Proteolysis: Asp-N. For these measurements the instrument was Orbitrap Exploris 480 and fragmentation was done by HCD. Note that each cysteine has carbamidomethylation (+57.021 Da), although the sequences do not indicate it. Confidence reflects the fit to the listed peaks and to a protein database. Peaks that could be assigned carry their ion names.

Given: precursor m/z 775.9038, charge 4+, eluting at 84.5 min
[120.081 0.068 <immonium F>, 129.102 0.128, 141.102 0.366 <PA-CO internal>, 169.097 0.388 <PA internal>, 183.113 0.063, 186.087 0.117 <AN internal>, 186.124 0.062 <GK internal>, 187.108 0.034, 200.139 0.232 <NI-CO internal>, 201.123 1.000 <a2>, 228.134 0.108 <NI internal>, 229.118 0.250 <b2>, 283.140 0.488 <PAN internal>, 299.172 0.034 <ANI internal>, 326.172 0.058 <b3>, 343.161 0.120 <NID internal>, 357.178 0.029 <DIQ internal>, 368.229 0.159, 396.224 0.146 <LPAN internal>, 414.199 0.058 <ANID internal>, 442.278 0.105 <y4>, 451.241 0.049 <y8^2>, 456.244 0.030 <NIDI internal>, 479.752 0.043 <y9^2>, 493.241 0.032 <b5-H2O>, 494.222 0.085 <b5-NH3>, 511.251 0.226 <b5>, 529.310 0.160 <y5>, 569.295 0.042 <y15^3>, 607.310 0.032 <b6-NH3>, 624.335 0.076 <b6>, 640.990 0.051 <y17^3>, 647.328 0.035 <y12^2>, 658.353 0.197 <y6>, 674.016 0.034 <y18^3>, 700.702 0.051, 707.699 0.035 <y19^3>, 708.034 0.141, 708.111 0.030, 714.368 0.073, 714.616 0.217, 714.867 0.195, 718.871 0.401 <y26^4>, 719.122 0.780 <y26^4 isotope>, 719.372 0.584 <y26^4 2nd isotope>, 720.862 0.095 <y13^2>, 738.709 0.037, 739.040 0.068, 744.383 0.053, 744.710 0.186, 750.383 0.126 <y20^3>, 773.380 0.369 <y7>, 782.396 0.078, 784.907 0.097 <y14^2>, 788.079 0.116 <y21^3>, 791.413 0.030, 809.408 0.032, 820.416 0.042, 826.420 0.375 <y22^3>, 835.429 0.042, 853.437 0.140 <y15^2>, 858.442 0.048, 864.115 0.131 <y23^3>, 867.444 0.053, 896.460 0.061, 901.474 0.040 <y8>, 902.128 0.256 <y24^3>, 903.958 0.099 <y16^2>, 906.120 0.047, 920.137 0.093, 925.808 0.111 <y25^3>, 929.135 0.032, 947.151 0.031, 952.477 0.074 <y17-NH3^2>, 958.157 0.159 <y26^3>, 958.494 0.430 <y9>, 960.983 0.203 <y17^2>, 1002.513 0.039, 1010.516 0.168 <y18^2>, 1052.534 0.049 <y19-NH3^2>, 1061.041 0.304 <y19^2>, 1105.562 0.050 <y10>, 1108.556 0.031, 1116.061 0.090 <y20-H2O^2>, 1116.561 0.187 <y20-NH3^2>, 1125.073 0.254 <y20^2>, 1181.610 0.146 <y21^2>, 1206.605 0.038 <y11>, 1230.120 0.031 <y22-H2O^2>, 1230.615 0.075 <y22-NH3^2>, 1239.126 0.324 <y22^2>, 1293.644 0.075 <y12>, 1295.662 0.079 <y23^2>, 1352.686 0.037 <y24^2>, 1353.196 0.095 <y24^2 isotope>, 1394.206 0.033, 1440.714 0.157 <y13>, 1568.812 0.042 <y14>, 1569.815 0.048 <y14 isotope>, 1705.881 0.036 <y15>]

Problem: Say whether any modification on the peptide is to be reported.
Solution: No modifications to list.

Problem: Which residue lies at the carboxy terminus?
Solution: It is glycine (G).

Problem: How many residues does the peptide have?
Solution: 28 residues in total.

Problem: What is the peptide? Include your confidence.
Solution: DLPANIDIQTVNTHKFSTFGKDESPLRG
Estimated probability: 0.90
Alternatives: none close